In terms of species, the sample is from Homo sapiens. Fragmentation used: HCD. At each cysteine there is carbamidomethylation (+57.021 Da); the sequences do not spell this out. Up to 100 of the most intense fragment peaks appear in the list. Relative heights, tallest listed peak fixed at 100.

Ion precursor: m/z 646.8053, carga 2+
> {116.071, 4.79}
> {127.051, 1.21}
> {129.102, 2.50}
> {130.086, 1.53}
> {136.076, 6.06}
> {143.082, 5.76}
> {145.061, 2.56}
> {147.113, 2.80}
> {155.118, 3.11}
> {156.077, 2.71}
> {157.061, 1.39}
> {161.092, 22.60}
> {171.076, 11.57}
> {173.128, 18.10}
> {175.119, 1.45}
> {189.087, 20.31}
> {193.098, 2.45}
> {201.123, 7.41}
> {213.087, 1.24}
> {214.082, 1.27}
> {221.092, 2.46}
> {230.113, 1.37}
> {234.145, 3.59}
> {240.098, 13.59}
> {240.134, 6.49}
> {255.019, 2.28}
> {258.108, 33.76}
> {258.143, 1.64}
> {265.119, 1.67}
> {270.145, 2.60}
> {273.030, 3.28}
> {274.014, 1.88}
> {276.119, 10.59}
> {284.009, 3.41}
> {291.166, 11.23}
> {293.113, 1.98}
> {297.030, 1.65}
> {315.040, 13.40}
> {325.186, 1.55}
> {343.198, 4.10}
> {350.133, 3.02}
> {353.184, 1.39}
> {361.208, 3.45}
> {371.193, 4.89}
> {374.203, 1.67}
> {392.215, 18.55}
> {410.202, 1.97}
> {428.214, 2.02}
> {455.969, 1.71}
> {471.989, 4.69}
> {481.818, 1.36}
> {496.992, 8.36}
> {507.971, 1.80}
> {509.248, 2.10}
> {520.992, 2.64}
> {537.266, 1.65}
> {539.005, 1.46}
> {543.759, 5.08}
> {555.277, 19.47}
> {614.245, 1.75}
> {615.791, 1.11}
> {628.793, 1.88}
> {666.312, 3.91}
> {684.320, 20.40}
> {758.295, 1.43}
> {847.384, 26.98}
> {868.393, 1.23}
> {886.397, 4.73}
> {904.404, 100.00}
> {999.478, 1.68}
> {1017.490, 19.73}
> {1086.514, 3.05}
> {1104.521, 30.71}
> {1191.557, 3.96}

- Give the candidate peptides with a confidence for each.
  TSSLGYEYTGSK (confident)

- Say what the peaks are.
  * 127.051 = int(GS-H2O)
* 129.102 = y1-H2O
* 130.086 = y1-NH3
* 136.076 = imm. Y
* 145.061 = int(GS)
* 147.113 = y1
* 161.092 = a2
* 171.076 = b2-H2O
* 173.128 = int(SL-CO)
* 189.087 = b2
* 193.098 = int(GY-CO)
* 201.123 = int(SL)
* 221.092 = int(GY)
* 234.145 = y2
* 240.134 = int(SLG-H2O)
* 258.108 = b3-H2O
* 258.143 = int(SLG)
* 265.119 = int(YT)
* 276.119 = b3
* 291.166 = y3
* 293.113 = int(YE)
* 350.133 = int(GYE)
* 371.193 = b4-H2O
* 374.203 = y4-H2O
* 392.215 = y4
* 428.214 = b5-H2O
* 509.248 = y9++
* 537.266 = y5-H2O
* 543.759 = y10-H2O++
* 555.277 = y5
* 666.312 = y6-H2O
* 684.320 = y6
* 847.384 = y7
* 886.397 = y8-H2O
* 904.404 = y8
* 999.478 = y9-H2O
* 1017.490 = y9
* 1086.514 = y10-H2O
* 1104.521 = y10
* 1191.557 = y11